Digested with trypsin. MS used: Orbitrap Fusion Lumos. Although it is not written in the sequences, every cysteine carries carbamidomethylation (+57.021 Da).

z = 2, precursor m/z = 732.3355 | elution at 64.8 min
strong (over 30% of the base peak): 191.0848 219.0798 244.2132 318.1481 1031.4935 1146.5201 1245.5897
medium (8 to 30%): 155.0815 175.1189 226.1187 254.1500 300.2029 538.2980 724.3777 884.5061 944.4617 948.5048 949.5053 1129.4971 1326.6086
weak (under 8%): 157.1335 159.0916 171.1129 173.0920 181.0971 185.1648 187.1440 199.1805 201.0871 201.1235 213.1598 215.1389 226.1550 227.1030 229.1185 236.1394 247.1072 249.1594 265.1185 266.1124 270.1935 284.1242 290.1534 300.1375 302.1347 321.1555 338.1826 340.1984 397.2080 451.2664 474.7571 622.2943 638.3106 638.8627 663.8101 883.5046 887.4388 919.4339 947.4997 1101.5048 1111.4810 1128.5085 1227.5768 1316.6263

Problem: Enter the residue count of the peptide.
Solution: 12 residues.

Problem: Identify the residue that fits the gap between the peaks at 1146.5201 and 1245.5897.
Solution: The gap comes to 99.0696. The residue that fits is valine (V), residue mass 99.0684.

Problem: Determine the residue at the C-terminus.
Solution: Arginine, i.e. R.

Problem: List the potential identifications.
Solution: M(+15.99)AVN(+0.98)SGYWSLYR (near certain)

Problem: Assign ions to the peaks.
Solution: 155.0815 b2-CH4SO; 159.0916 imm(W); 171.1129 int AV; 175.1189 y1; 191.0848 a2; 201.1235 int SL; 219.0798 b2; 254.1500 b3-CH4SO; 284.1242 int VN(+0.98)S-H2O; 290.1534 a3; 300.1375 b3-H2O; 302.1347 int VN(+0.98)S; 318.1481 b3; 321.1555 y2-NH3; 338.1826 y2; 451.2664 y3; 538.2980 y4; 724.3777 y5; 887.4388 y6; 944.4617 y7; 1031.4935 y8; 1128.5085 y9-H2O; 1129.4971 y9-NH3; 1146.5201 y9; 1227.5768 y10-H2O; 1245.5897 y10; 1316.6263 y11